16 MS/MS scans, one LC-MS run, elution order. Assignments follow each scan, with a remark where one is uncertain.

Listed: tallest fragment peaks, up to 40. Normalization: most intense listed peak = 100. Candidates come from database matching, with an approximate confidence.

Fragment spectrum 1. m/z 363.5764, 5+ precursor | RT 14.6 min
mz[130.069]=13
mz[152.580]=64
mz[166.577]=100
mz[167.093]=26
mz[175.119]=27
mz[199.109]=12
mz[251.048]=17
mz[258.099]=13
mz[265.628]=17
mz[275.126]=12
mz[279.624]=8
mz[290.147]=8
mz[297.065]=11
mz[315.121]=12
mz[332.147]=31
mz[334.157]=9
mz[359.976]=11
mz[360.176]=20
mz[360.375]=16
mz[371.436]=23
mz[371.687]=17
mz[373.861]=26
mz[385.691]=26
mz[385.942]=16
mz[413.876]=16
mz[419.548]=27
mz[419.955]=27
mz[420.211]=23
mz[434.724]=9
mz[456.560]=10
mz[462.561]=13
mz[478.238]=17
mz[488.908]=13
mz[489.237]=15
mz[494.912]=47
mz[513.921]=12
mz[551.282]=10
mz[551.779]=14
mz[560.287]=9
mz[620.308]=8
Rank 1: HH[Carbamidomethyl]PEHFSGRPREDR
Estimated confidence: 15%
Lower-ranked matches: H[Carbamidomethyl]HPEHFSGRPREDR, probability 15%; [Carbamidomethyl]-HHPEHFSGRPREDR, probability 10%; another sequence or form, probability 60%
Too few site-determining ions to place the modification firmly.
Observed mass: 1812.846 Da
What each peak is for the first candidate: 166.577: b(2)^2, 175.119: y(1), 279.624: b(4)^2, 290.147: y(2), 332.147: b(2), 359.976: p-H2O^5, 360.176: p-NH3^5, 360.375: p-NH3^5 iso1, 373.861: y(9)^3, 419.548: y(10)^3, 434.724: y(7)-NH3^2, 462.561: y(11)^3, 478.238: y(8)-NH3^2, 494.912: y(12)^3, 551.282: y(9)-H2O^2, 551.779: y(9)-NH3^2, 560.287: y(9)^2, 620.308: y(10)-NH3^2

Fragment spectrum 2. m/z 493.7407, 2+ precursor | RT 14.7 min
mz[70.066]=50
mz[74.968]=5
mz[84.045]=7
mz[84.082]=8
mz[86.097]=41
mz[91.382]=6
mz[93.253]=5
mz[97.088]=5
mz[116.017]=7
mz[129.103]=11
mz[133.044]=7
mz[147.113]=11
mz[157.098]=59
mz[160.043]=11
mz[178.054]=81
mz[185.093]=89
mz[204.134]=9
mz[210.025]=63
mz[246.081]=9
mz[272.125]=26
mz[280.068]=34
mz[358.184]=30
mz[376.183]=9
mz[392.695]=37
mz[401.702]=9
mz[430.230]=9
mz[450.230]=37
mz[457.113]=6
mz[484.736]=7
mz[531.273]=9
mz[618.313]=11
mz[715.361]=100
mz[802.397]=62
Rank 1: SPSPSTGPEK
Estimated confidence: 99%
Monoisotopic mass: 985.4716 Da
Error: -4.9 ppm
Observed mass: 985.467 Da
What each peak is: 70.066: immonium P, 84.045: immonium E-H2O, 84.082: immonium K-NH3, 129.103: y(1)-H2O, 147.113: y(1), 157.098: a(2), 185.093: b(2), 272.125: b(3), 358.184: y(7)^2, 392.695: y(8)-H2O^2, 401.702: y(8)^2, 430.230: y(4), 450.230: y(9)^2, 484.736: p-H2O^2, 531.273: y(5), 618.313: y(6), 715.361: y(7), 802.397: y(8)

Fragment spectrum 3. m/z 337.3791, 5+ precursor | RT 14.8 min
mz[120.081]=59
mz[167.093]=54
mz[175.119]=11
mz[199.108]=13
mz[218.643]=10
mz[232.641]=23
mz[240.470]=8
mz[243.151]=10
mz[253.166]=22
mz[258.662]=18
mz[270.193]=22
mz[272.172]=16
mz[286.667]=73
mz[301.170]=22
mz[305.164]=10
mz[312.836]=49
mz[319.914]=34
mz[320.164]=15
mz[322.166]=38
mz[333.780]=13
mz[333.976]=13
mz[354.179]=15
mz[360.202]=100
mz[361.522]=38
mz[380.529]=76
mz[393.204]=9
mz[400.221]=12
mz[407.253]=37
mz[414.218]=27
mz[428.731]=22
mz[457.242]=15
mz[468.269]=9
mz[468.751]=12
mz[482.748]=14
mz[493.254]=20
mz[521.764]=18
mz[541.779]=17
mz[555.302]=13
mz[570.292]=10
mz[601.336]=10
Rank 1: IRHH[Carbamidomethyl]PEHFSGRPR
Estimated confidence: 60%
Lower-ranked matches: IRH[Carbamidomethyl]HPEHFSGRPR, probability 10%; another sequence or form, probability 30%
Too few site-determining ions to place the modification firmly.
Observed mass: 1681.859 Da
What each peak is for the first candidate: 120.081: immonium F, 175.119: y(1), 240.470: y(6)^3, 243.151: y(4)^2, 253.166: b(2)-NH3, 270.193: b(2), 272.172: y(2), 286.667: y(5)^2, 301.170: b(4)^2, 322.166: b(7)^3, 333.780: p-H2O^5, 333.976: p-NH3^5, 360.202: y(6)^2, 361.522: y(9)^3, 407.253: b(3), 414.218: b(6)^2, 428.731: y(7)^2, 468.269: y(4)-NH3, 482.748: b(7)^2, 493.254: y(8)^2, 541.779: y(9)^2, 555.302: y(5)-NH3, 601.336: b(4)

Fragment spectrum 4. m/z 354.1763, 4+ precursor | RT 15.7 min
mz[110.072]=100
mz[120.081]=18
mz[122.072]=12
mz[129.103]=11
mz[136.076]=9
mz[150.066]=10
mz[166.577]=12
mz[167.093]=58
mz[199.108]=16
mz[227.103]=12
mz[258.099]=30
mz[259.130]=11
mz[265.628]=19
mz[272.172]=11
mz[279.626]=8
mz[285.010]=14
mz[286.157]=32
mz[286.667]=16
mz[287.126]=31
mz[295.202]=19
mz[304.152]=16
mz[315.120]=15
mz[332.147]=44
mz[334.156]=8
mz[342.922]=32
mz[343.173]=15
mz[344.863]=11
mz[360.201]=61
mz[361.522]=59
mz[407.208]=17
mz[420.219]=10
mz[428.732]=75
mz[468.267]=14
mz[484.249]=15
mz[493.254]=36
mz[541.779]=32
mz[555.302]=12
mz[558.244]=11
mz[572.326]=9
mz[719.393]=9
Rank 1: HH[Carbamidomethyl]PEHFSGRPR
Estimated confidence: 35%
Lower-ranked matches: H[Carbamidomethyl]HPEHFSGRPR, probability 35%; another sequence or form, probability 30%
Too few site-determining ions to place the modification firmly.
Observed mass: 1412.676 Da
What each peak is for the first candidate: 110.072: immonium H, 120.081: immonium F, 166.577: b(2)^2, 199.108: int PE-CO, 227.103: int PE, 272.172: y(2), 279.626: b(4)^2, 286.157: y(7)^3, 286.667: y(5)^2, 304.152: a(2), 332.147: b(2), 360.201: y(6)^2, 361.522: y(9)^3, 420.219: y(7)-NH3^2, 428.732: y(7)^2, 468.267: y(4)-NH3, 484.249: y(8)-H2O^2, 493.254: y(8)^2, 541.779: y(9)^2, 555.302: y(5)-NH3, 558.244: b(4), 572.326: y(5), 719.393: y(6)

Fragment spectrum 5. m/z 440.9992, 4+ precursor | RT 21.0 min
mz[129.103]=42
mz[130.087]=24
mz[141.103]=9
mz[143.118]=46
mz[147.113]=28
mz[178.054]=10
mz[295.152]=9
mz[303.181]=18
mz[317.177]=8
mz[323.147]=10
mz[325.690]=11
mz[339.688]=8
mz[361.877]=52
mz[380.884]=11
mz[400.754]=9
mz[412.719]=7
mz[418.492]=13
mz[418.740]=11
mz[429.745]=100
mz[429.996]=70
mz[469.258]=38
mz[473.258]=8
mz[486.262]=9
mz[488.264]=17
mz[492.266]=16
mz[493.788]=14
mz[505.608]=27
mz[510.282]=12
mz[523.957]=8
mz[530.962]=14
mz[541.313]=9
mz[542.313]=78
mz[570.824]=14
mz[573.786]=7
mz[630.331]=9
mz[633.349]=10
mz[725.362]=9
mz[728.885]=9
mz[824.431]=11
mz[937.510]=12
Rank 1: LK[Glutaryl]GGAHPGEGRVEVLK
Estimated confidence: 30%
Lower-ranked matches: another sequence or form, probability 70%
Observed mass: 1759.968 Da
What each peak is: 129.103: y(1)-H2O, 130.087: y(1)-NH3, 147.113: y(1), 323.147: int GGAH, 361.877: y(10)^3, 400.754: y(7)^2, 469.258: y(14)^3, 493.788: y(9)^2, 542.313: y(10)^2

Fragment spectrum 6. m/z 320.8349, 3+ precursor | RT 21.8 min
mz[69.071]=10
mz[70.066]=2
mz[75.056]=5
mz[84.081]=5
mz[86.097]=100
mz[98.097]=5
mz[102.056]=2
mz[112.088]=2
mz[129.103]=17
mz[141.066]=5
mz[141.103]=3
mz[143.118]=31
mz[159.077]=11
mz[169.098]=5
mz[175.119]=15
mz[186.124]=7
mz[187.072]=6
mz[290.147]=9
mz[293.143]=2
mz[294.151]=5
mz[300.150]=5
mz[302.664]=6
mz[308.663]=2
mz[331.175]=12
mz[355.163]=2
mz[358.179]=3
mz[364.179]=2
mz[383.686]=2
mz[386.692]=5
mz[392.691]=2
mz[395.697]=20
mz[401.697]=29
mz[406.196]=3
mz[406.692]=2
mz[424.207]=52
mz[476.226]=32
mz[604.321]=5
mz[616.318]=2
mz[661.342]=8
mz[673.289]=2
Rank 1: IGEK[Carbamidomethyl]WDR
Estimated confidence: 50%
Lower-ranked matches: IGE[Carbamidomethyl]KWDR, probability 20%; another sequence or form, probability 30%
Too few site-determining ions to place the modification firmly.
Observed mass: 959.483 Da
What each peak is for the first candidate: 86.097: immonium L/I, 102.056: immonium E, 112.088: immonium R-NH3, 143.118: a(2), 159.077: int GE-CO, 175.119: y(1), 187.072: int GE, 290.147: y(2), 331.175: y(4)^2, 386.692: y(5)-H2O^2, 395.697: y(5)^2, 424.207: y(6)^2, 476.226: y(3), 661.342: y(4)

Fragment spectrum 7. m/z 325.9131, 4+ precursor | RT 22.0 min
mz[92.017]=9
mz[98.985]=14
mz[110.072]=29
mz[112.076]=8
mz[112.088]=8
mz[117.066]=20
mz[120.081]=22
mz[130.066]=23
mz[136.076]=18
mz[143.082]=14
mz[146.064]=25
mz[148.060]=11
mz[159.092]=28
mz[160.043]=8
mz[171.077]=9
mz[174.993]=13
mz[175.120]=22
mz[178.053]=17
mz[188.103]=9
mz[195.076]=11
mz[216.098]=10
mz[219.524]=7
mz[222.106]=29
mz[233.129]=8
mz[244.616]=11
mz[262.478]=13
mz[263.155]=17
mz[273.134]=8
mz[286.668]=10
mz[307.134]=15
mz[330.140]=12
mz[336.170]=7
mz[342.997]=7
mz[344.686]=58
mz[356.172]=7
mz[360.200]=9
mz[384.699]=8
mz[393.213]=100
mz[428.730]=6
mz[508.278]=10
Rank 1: [Carbamidomethyl]-SANWPYGHRR
Estimated confidence: 75%
Lower-ranked matches: another sequence or form, probability 25%
Observed mass: 1299.623 Da
What each peak is: 110.072: immonium H, 112.088: immonium R-NH3, 117.066: a(1), 136.076: immonium Y, 159.092: immonium W, 175.120: y(1), 188.103: a(2), 216.098: b(2), 262.478: y(6)^3, 263.155: y(4)^2, 330.140: b(3), 336.170: y(5)-NH3^2, 344.686: y(5)^2, 384.699: y(6)-NH3^2, 393.213: y(6)^2, 508.278: y(4)-NH3

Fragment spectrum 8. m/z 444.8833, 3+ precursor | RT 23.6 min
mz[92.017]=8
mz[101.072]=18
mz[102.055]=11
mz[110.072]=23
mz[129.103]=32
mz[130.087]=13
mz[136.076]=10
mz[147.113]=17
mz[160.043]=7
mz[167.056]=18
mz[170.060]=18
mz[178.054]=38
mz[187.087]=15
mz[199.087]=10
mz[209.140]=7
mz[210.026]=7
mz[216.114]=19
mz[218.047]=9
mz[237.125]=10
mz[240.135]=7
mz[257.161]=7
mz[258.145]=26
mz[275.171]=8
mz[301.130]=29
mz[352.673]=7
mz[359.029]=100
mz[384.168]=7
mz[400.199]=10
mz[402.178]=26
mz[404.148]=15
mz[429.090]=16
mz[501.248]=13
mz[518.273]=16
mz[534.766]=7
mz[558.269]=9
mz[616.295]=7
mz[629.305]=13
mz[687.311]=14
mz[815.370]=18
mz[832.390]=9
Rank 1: none found
Observed mass: 1331.628 Da

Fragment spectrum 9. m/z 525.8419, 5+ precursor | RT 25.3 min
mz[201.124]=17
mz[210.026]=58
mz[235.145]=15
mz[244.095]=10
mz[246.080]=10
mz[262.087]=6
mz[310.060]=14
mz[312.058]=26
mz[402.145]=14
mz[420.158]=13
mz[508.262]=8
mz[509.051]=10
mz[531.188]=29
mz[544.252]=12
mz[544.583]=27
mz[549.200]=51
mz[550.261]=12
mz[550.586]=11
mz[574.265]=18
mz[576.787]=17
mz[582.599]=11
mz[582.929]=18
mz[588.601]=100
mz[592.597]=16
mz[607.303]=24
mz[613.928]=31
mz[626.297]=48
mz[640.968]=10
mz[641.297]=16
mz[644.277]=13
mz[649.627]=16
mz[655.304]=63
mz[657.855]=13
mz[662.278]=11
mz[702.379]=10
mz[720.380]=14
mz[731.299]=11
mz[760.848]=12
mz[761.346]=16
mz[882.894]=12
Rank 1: C[Carbamidomethyl]TGTELSLDQC[Carbamidomethyl]AHHGTHITC[Carbamidomethyl]K[Carbamyl]R
Estimated confidence: 80%
Lower-ranked matches: another sequence or form, probability 20%
Observed mass: 2624.173 Da
What each peak is: 201.124: int LS, 244.095: int DQ, 262.087: b(2), 402.145: b(4)-H2O, 420.158: b(4), 508.262: y(8)^2, 531.188: b(5)-H2O, 549.200: b(5), 550.261: y(13)^3, 576.787: y(9)^2, 588.601: y(14)^3, 607.303: y(4), 626.297: y(15)^3, 644.277: b(6)-H2O, 655.304: y(16)^3, 662.278: b(6), 702.379: y(5)-H2O, 720.380: y(5), 731.299: b(7)-H2O, 760.848: y(12)^2, 761.346: y(12)^2 iso1

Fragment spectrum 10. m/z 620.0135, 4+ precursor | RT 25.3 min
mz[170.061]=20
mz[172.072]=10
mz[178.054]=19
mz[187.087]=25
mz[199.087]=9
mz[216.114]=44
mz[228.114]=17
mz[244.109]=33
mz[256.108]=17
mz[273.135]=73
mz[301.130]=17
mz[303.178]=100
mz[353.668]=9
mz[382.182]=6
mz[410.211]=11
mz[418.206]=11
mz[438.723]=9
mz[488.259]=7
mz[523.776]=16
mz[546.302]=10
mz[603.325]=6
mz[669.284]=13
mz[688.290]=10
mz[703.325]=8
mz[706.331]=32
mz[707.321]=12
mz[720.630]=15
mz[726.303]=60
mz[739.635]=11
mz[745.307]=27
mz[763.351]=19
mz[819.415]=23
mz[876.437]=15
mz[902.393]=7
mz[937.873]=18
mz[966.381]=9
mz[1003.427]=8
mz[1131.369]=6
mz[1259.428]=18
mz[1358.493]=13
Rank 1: [Carbamidomethyl]-GWGNSDC[Carbamidomethyl]THDEDAGVIC[Carbamidomethyl]KDQR
Estimated confidence: 50%
Lower-ranked matches: GWGNSD[Carbamidomethyl]C[Carbamidomethyl]THDEDAGVIC[Carbamidomethyl]KDQR, probability 15%; another sequence or form, probability 35%
Too few site-determining ions to place the modification firmly.
Observed mass: 2476.025 Da
What each peak is for the first candidate: 172.072: int GN, 216.114: int WG-CO, 244.109: int WG, 273.135: a(2), 301.130: b(2), 303.178: y(2), 353.668: y(5)^2, 410.211: y(6)^2, 418.206: y(3), 488.259: y(8)^2, 523.776: y(9)^2, 546.302: y(4), 669.284: y(17)^3, 703.325: y(12)^2, 706.331: y(5), 726.303: y(19)^3, 819.415: y(6), 902.393: y(15)^2, 1003.427: y(17)^2

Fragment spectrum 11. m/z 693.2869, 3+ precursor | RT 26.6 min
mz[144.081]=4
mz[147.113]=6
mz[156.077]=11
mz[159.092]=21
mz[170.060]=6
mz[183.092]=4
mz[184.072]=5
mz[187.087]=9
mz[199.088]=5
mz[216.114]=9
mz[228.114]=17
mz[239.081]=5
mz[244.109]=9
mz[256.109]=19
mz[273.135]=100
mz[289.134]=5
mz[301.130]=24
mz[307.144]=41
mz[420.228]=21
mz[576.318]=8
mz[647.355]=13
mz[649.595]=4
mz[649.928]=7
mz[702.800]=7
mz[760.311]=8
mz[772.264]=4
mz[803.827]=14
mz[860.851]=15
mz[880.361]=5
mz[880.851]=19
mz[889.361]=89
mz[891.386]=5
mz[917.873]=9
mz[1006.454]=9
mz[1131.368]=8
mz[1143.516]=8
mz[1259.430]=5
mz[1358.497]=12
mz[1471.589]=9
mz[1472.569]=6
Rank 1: [Carbamidomethyl]-GWGNSDC[Carbamidomethyl]THDEDAGVIC[Carbamidomethyl]K
Estimated confidence: 60%
Lower-ranked matches: another sequence or form, probability 40%
Observed mass: 2076.839 Da
What each peak is: 147.113: y(1), 159.092: immonium W, 216.114: int WG-CO, 244.109: int WG, 273.135: a(2), 289.134: y(2)-H2O, 301.130: b(2), 307.144: y(2), 420.228: y(3), 576.318: y(5), 647.355: y(6), 702.800: y(12)^2, 760.311: y(13)^2, 803.827: y(14)^2, 860.851: y(15)^2, 880.361: y(16)-H2O^2, 880.851: y(16)-NH3^2, 889.361: y(16)^2, 1006.454: y(9), 1143.516: y(10)

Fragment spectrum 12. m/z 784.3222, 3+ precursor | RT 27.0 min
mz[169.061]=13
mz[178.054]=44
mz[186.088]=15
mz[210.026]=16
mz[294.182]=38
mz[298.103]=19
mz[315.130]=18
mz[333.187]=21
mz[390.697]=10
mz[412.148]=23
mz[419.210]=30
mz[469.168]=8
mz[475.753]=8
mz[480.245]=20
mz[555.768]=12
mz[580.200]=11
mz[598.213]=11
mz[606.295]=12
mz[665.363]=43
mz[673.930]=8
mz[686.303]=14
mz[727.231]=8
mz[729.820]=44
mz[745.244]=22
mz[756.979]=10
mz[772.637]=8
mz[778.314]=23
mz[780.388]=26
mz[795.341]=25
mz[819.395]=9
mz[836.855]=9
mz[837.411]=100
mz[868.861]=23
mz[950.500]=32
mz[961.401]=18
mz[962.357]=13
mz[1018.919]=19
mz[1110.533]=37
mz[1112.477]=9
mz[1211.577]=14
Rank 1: QGEN[Deamidated]GQM[Oxidation]MSC[Carbamidomethyl]TC[Carbamidomethyl]LGN[Deamidated]GKGEFK
Estimated confidence: 95%
Monoisotopic mass: 2349.9334 Da
Error: +4.8 ppm
Observed mass: 2349.945 Da
What each peak is: 169.061: b(2)-NH3, 186.088: b(2), 294.182: y(2), 298.103: b(3)-NH3, 315.130: b(3), 333.187: y(6)^2, 390.697: y(7)^2, 412.148: b(4)-H2O, 419.210: y(8)^2, 469.168: b(5)-H2O, 475.753: y(9)^2, 480.245: y(4), 555.768: y(10)^2, 598.213: b(6)-NH3, 606.295: y(11)^2, 665.363: y(6), 686.303: y(12)^2, 729.820: y(13)^2, 745.244: b(7)-NH3, 778.314: p-H2O^3, 780.388: y(7), 795.341: y(14)^2, 819.395: y(8)-H2O, 837.411: y(8), 868.861: y(15)^2, 950.500: y(9), 961.401: y(17)^2, 1018.919: y(18)^2, 1110.533: y(10), 1211.577: y(11)

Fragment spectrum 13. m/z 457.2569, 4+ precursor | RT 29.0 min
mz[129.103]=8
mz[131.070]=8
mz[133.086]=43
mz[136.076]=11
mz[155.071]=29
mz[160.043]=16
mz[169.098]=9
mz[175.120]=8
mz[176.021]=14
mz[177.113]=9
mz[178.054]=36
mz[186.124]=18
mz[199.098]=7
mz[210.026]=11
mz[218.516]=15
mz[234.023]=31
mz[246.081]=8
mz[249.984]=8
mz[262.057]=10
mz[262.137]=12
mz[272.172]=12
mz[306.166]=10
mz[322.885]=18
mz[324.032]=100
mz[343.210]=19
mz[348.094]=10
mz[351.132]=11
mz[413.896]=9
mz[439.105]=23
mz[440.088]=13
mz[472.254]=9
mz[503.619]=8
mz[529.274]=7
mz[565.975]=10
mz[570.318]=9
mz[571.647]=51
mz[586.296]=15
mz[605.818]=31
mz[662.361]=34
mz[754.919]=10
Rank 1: IGFK[Carbamidomethyl]LGVRPSQGGEAPR
Estimated confidence: 65%
Lower-ranked matches: [Carbamidomethyl]-IGFKLGVRPSQGGEAPR, probability 25%
Too few site-determining ions to place the modification firmly.
Observed mass: 1824.998 Da
What each peak is for the first candidate: 175.120: y(1), 272.172: y(2), 343.210: y(3), 472.254: y(4), 503.619: y(14)^3, 529.274: y(5), 571.647: y(16)^3, 586.296: y(6), 605.818: y(12)^2, 662.361: y(13)^2, 754.919: y(14)^2

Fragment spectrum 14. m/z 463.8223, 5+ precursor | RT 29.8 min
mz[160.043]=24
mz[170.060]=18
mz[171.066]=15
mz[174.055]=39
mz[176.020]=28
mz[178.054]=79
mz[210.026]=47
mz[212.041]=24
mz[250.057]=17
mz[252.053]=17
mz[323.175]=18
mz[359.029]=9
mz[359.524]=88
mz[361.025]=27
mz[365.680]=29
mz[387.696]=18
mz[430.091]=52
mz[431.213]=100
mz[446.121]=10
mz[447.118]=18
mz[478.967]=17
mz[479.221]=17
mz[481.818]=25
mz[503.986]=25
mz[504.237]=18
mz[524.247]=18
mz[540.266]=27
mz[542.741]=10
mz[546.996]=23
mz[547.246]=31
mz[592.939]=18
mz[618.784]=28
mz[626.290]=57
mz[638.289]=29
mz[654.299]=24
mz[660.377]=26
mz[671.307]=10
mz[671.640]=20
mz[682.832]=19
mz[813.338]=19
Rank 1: IW[Trp->Kynurenin]VHNC[Carbamidomethyl]HIGDAFSEEANRR
Estimated confidence: 80%
Lower-ranked matches: another sequence or form, probability 20%
Observed mass: 2314.075 Da
What each peak is: 323.175: y(5)^2, 387.696: y(6)^2, 431.213: y(7)^2, 524.247: b(8)-NH3^2, 540.266: y(9)^2, 618.784: b(10)^2, 626.290: y(11)^2, 638.289: y(16)^3, 654.299: b(11)^2, 671.307: y(17)^3, 671.640: y(17)^3 iso1, 682.832: y(12)^2

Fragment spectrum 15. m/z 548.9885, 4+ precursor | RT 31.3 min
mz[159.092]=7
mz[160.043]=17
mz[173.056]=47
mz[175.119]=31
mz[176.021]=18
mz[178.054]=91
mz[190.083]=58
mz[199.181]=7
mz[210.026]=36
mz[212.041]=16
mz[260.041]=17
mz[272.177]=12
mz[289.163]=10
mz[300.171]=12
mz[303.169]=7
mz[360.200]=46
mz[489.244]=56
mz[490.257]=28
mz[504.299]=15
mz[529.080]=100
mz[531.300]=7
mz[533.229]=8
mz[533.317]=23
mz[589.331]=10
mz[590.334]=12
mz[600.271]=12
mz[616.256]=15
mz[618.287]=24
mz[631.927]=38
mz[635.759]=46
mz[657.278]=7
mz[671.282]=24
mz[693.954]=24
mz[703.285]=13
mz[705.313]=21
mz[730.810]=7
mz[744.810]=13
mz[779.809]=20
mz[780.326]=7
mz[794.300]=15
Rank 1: IWVHNC[Carbamidomethyl]HIGDAFSEEANR + a calcium ion in place of two protons (+37.947 Da) (site open)
Estimated confidence: 90%
Observed mass: 2191.925 Da
What each peak is: 159.092: immonium W, 175.119: y(1), 272.177: a(2), 289.163: y(2), 300.171: b(2), 360.200: y(3), 489.244: y(4), 600.271: y(5)-H2O, 618.287: y(5), 631.927: y(16)^3, 635.759: b(10)^2, 671.282: b(11)^2, 693.954: y(17)^3, 705.313: y(6), 744.810: b(12)^2, 779.809: b(13)-NH3^2

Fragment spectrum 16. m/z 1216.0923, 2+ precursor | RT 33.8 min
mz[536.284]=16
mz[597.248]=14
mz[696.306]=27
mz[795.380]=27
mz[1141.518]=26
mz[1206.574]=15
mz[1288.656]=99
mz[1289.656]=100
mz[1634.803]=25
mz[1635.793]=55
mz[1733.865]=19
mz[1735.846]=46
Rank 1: C[Carbamidomethyl]PGGGPAVVSC[Carbamidomethyl]VPGPVYAASSGQ[Deamidated]KK
Estimated confidence: 35%
Lower-ranked matches: C[Carbamidomethyl]PGGGPAVVSC[Carbamidomethyl]VPGPVYAASSGQKK at M+1, probability 25%; another sequence or form, probability 40%
The 1 Da shift has two readings: isotope or deamidation.
Observed mass: 2430.170 Da
What each peak is for the first candidate: 597.248: b(7), 696.306: b(8), 795.380: b(9), 1141.518: b(12), 1735.846: y(17)

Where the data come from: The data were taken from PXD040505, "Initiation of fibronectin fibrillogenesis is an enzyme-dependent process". Species sampled: Homo sapiens. Proteins reduced with DTT, alkylated with iodoacetamide, trypsin digested in solution or in gel; C18 desalting; reverse-phase nanoLC on a Reprosil capillary; Q Exactive Plus or HF, positive mode, top 10 or top 18 HCD; MaxQuant or Andromeda search with lysine oxidation as a variable modification. The proteins had been digested by trypsin. Fragmentation: HCD.